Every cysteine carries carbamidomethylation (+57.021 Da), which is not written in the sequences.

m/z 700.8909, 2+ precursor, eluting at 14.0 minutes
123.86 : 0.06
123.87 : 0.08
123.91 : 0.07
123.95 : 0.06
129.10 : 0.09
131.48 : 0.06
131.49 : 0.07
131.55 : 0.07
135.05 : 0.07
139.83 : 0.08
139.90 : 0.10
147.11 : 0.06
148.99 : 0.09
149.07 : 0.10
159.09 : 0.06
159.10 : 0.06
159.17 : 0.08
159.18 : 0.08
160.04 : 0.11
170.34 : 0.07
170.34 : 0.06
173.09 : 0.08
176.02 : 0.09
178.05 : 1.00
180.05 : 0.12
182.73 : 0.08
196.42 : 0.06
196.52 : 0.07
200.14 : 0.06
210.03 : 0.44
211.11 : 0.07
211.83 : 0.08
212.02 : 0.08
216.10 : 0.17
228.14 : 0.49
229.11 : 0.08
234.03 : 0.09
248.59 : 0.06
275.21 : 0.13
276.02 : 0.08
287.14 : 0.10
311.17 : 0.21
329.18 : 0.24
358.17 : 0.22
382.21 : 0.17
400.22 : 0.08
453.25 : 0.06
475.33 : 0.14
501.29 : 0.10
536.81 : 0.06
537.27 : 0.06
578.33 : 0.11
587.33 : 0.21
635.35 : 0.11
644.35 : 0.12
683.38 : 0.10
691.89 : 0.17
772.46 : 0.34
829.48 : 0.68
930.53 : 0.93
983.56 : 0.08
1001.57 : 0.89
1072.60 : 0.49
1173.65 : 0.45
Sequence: INTAATGPAETVKK (0.99)
Molecular formula: C60H105N17O21; Theoretical neutral mass: 1399.7671 Da; Precursor mass error: +0.1 ppm; Bonds covered: 10 of 13; Protein: Putative superoxide reductase (KsCSTR_48350, Q1PVQ5); Protein's organism: Kuenenia stuttgartiensis; Neutral mass: 1399.767 Da; Order taken from the database: P8-E10, T11-V12
Interpreted peaks: y1-H2O 129.10 | y1 147.11 | int(TA) 173.09 | a2 200.14 | b2-NH3 211.11 | int(NT) 216.10 | b2 228.14 | y2 275.21 | int(NTA) 287.14 | b3-H2O 311.17 | b3 329.18 | int(NTAA) 358.17 | b4-H2O 382.21 | b4 400.22 | b5-H2O 453.25 | y4 475.33 | y10^2 501.29 | y11^2 536.81 | y12-H2O^2 578.33 | y12^2 587.33 | y13-H2O^2 635.35 | y13^2 644.35 | precursor-H2O^2 691.89 | y7 772.46 | y8 829.48 | y9 930.53 | y10-H2O 983.56 | y10 1001.57 | y11 1072.60 | y12 1173.65

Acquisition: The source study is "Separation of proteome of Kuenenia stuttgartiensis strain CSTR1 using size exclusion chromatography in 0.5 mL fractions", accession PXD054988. The sample material stems from Candidatus Kuenenia stuttgartensis. Conditions of this sample: run type: fraction series; strain: CSTR1; material: cell extract; extract: size exclusion fraction F17 (0.5 mL); fraction: F17. For digestion, trypsin was used. Acquired on Orbitrap Fusion with HCD.